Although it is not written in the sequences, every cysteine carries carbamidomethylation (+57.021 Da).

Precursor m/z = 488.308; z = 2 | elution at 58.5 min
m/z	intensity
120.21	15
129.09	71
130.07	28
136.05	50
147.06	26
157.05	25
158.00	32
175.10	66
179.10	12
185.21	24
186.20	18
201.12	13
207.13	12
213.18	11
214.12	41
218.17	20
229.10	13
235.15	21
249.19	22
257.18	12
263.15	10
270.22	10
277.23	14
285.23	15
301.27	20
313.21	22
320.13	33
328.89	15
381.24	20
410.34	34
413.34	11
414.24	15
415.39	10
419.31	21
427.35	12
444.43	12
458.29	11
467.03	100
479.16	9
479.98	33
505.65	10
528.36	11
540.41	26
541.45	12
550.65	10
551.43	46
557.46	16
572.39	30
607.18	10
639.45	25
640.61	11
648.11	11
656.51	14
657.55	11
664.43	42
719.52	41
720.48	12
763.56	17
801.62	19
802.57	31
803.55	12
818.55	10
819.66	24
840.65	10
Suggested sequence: [Carbamyl]-IYVLLRR
Posterior probability: 45%
Also possible: [Carbamyl]-LYVLLRR, 45%
The I/L forms fit the peaks equally well.
Neutral mass: 974.601 Da
Labelled peaks for the leading candidate: a1 129.09; immonium Y 136.05; b1 157.05; y1 175.10; y2-H2O 313.21; b2 320.13; y5(2+) 328.89; y6(2+) 410.34; b3 419.31; y3 444.43; y4 557.46; y5-NH3 639.45; y5-NH3+i 640.61; y5 656.51

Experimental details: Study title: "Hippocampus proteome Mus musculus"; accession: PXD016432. The sample is from Mus musculus. Digestion was done with trypsin. Fragmentation: HCD; instrument: Orbitrap Fusion ETD. MS2 resolution: low (0.5 m/z tolerance).